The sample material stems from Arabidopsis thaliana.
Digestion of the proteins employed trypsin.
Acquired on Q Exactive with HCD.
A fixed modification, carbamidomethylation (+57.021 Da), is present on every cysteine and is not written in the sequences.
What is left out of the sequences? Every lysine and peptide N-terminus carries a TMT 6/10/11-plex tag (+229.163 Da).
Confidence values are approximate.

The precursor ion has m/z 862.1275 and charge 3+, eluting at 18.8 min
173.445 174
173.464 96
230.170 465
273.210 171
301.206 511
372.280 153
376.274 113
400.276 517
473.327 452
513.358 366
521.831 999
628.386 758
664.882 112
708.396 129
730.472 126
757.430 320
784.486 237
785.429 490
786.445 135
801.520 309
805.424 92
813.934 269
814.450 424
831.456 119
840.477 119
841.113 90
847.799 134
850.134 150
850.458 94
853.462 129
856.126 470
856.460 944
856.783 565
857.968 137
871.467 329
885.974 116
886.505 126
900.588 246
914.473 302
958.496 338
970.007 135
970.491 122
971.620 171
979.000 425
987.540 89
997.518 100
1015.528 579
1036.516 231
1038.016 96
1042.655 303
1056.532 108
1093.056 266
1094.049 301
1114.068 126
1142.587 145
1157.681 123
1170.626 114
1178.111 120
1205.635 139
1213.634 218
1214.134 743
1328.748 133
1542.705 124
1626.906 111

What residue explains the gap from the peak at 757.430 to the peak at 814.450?
With a residue mass of 57.021, glycine (G) matches the gap of 57.020.

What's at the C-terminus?
Lysine, i.e. K.

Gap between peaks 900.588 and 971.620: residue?
Gap 71.032: alanine (A), residue mass 71.037.

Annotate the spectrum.
m/z 376.274: y1 +K
m/z 473.327: y2 +P
m/z 730.472: y4 +TR
m/z 801.520: y5 +A
m/z 900.588: y6 +V
m/z 971.620: y7 +A
m/z 1042.655: y8 +A
m/z 521.831: y8++
m/z 1157.681: y9 +D
m/z 1328.748: y11 +NG
m/z 664.882: y11++
m/z 708.396: y12++ +S
m/z 785.429: y14++ +PG
m/z 813.934: y15++ +G
m/z 885.974: y17++ +GS
m/z 914.473: y18++ +G
m/z 979.000: y19++ +E
m/z 1036.516: y20++ +D
m/z 1093.056: y21++ +L
m/z 1142.587: y22++ +V
m/z 301.206: b1 +A
m/z 400.276: b2 +V
m/z 513.358: b3 +L
m/z 628.386: b4 +D
m/z 757.430: b5 +E
m/z 814.450: b6 +G
m/z 871.467: b7 +G
m/z 958.496: b8 +S
m/z 1015.528: b9 +G
m/z 1542.705: b15
m/z 1056.532: b21++
m/z 784.486: y5-NH3
m/z 805.424: y15-NH3++
m/z 970.007: y19-H2O++
m/z 970.491: y19-NH3++
m/z 853.462: b7-H2O
m/z 997.518: b9-H2O
m/z 273.210: a1
m/z 372.280: a2
m/z 856.126: p-H2O+++
m/z 856.460: p-NH3+++
m/z 230.170: intact tag

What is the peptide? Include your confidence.
1) AVLDEGGSGPGSNGDAAVATRPK: almost certain

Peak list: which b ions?
b1, b2, b3, b4, b5, b6, b7, b8, b9, b15 and b21.

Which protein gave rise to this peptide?
Protein SUPPRESSOR OF K(+) TRANSPORT GROWTH DEFECT 1 (SKD1, Q9ZNT0), residues 71 to 93.

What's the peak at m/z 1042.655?
m/z 1042.655 = y8; the last 8 residues (AAVATRPK), charge 1+.